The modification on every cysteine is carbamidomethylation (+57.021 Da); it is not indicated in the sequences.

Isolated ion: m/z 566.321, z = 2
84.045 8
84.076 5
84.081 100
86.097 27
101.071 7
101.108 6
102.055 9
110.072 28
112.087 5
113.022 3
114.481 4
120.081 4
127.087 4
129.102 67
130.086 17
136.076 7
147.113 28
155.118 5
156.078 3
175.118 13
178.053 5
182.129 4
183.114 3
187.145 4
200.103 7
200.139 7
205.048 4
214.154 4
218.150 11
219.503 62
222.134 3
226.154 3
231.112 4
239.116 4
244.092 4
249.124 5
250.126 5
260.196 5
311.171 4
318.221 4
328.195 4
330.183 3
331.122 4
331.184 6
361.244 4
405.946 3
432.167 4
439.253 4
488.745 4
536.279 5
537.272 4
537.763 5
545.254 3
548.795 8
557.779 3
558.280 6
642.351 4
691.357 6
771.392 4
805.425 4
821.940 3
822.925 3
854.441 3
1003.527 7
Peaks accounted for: 147.113 [y1]; 260.196 [y2]; 361.244 [y3]; 691.357 [y6]; 1003.527 [y9]; 200.139 [b2]; 328.195 [b3]; 642.351 [b6]; 771.392 [b7]; 129.102 [y1-H2O]; 130.086 [y1-NH3]; 182.129 [b2-H2O]; 183.114 [b2-NH3]; 311.171 [b3-NH3]; 854.441 [b8-H2O]; 101.108 [a1]; 331.122 [internal SNE]; 432.167 [internal SNET]; 84.045 [Imm-E-H2O]; 84.081 [Imm-K-NH3]; 86.097 [Imm-L/I]; 101.071 [Imm-Q]; 102.055 [Imm-E]
Likeliest peptide: KAQISNETIK
Chance of being right: 0.99
Modifications: none; Formula: C48H86N14O17; Cleavages seen: 8 of 9; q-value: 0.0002; Protein match: U3 small nucleolar RNA-associated protein 22 (UTP22, P53254); Precursor neutral mass: 1130.627 Da; Stretches of unproven order: S5-N6

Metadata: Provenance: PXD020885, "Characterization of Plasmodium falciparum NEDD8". The analysed material came from Saccharomyces cerevisiae. Sample conditions: strain: BY4741; material: anti-HA immunoprecipitate of cell lysate; genotype: rub1 deletion expressing HA-tagged P. falciparum NEDD8; treatment: anti-HA immunoprecipitation; medium: YPD; extract: in-gel tryptic digest. Protease for the digest: trypsin. Acquired on Q Exactive HF with HCD.